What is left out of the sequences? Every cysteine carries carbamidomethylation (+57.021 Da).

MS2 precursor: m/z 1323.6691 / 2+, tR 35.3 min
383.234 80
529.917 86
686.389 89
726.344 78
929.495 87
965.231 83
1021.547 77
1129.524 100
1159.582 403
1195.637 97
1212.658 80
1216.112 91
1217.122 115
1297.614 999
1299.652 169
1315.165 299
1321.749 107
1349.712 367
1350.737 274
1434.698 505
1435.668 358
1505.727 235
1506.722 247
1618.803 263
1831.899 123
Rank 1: TNLPFLENVLAHPAFQQGETYTR
Probability correct: 0.90
Modifications: none | Elemental formula: C120H180N32O36 | Mass error: -0.1 ppm | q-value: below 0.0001 | From protein: Pyruvate carboxylase (pyc, Q1D5L2) | Protein positions: 431-453 | Taxon: Myxococcus xanthus | Measured neutral mass: 2645.324 Da | Residues the ladder does not order: T1-N2, P4-L6, N8-V9, P13-A14, F15-Q17, G18-R23
Matched peaks:
726.344 y6
1129.524 y9 +FQQ
1297.614 y11 +PA
1434.698 y12 +H
1505.727 y13 +A
1618.803 y14 +L
1831.899 y16 +NV
1159.582 y20 2+
1216.112 y21 2+ +L
686.389 b6
1212.658 b11
1349.712 b12 +H
1195.637 b11-NH3
1315.165 p-NH3 2+
1506.722 y13 isotope

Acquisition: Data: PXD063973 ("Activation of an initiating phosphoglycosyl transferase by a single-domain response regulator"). The sample material stems from Myxococcus xanthus DK 1622. Conditions of this sample: strain: DK1622 background; material: cells. Cleaved with trypsin. The instrument was Orbitrap Exploris 480, and the fragmentation method was HCD.